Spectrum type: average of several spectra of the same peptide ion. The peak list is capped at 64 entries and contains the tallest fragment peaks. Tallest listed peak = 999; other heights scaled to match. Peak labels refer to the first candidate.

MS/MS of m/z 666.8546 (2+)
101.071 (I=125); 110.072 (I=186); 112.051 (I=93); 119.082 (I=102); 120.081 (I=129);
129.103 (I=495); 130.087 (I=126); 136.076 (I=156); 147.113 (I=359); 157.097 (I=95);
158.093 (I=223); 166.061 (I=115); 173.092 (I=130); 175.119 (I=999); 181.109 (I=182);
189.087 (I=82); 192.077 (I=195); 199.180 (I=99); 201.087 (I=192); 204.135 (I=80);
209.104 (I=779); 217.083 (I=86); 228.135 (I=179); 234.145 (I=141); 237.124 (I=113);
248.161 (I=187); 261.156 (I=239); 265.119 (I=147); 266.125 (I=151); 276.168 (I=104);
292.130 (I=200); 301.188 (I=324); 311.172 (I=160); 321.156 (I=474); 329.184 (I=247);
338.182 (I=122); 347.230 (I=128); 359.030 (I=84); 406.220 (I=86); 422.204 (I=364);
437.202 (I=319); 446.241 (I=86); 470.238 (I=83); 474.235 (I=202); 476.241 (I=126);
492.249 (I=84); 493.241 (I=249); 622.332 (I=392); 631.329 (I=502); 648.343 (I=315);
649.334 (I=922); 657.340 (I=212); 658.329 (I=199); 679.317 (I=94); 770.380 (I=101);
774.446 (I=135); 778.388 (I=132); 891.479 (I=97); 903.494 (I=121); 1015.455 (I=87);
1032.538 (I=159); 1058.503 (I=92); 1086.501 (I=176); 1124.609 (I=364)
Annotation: 147.113 y1 | 234.145 y2 | 347.230 y3 | 1124.609 y10 | 209.104 b2 | 266.125 b3 | 679.317 b7 | 437.202 b8 2+ | 129.103 y1-H2O | 130.087 y1-NH3 | 622.332 y11-H2O 2+ | 181.109 a2 | 110.072 immonium H
What it could be:
* AHGGENIH(cam)IISK (confidence 98%)
Bonds covered: 7 of 11; Protein: Pyruvate kinase I (pykF, P0AD61); Protein positions: 209-220; Species: Escherichia coli

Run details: The biological source of the sample is Escherichia coli. Ions fragmented via HCD.